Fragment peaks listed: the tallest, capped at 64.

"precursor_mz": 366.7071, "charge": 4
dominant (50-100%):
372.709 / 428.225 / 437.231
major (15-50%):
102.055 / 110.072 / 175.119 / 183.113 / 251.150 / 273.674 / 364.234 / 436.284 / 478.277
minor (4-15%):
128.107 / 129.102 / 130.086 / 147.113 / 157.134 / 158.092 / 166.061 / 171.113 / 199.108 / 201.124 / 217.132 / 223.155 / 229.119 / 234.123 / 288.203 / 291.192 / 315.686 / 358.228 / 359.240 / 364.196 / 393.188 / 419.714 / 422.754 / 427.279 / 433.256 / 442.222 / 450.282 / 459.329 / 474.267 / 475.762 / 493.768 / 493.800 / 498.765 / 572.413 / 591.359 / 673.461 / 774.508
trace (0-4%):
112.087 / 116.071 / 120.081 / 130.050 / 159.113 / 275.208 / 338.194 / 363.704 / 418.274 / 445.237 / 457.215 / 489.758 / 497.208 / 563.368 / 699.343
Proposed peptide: IHLNLENRDALR (0.99)
Molecular formula: C62H106N22O19 | Calculated mass: 1462.8005 Da | Intensity explained: 60% | Bonds covered: 10 of 11 | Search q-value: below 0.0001
Ion assignments:
y(6)^2	372.709
y(7)^2	437.231
y(7)-H2O^2	428.225
b(2)	251.150
b(4)	478.277
y(1)	175.119
b(3)	364.234
Imm-H	110.072
Imm-E	102.055
y(3)	359.240
y(5)^2	315.686
b(5)	591.359
y(2)	288.203
y(8)^2	493.768
y(6)-NH3^2	364.196
a(4)	450.282
a(2)	223.155
y(4)	474.267
y(1)-NH3	158.092
int NRDA	457.215
a(5)	563.368
y(6)-H2O^2	363.704
Imm-R-NH3	112.087
Likely co-fragmented peptide: LDPTTIALKK/3 at m/z 367.23, with y(1) 147.113, b(2) 229.119, y(2) 275.208, y(4) 459.329, y(5) 572.413, y(6) 673.461, y(7) 774.508

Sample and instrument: The sample derives from Drosophila melanogaster. The sample: strain: S2R+; material: cells; genotype: control knockdown (lacZ dsRNA). Cleaved with trypsin. Fragment spectra were generated by HCD and measured on Q Exactive Plus.